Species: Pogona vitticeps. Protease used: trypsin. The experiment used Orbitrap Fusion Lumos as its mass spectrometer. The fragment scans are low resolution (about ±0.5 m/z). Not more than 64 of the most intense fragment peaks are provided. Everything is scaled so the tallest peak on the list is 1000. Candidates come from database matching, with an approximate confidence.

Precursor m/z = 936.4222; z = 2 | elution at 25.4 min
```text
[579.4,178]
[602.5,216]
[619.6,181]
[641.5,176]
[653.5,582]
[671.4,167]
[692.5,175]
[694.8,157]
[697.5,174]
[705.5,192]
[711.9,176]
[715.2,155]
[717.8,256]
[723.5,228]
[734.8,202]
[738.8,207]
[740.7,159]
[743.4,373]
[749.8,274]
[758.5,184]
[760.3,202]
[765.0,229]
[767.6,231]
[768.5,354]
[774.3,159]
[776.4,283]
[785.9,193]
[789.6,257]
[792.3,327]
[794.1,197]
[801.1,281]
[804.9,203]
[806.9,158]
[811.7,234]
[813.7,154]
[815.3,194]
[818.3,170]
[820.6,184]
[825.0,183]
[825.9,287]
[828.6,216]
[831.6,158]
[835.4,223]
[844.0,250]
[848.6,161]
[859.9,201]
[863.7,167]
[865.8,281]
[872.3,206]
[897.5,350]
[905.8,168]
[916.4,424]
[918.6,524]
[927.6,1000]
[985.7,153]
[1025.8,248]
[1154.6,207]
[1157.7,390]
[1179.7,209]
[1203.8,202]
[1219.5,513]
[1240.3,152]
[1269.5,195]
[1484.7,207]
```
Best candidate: AAEDSEDEKEDHKNVR (high)
Modified residues: none
Mass error: +0.3 ppm
Share of listed intensity explained: 26%
Bonds covered: 8 of 15
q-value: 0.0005
From protein: Nuclear ubiquitous casein and cyclin-dependent kinase substrate 1 isoform X1 (NUCKS1, A0A6J0U226)
Location: 124-139
Protein's organism: Pogona vitticeps
Order not fixed by the main ion series: A1-E3, S5-E6, E8-K9, H12-K13, N14-R16
Assigned peaks: 927.6 prec-H2O++ | 653.5 y5 | 1219.5 b11 | 743.4 y12++ | 768.5 y6 | 897.5 y7 | 801.1 y13++ | 1154.6 y9 | 1484.7 b13 | 1269.5 y10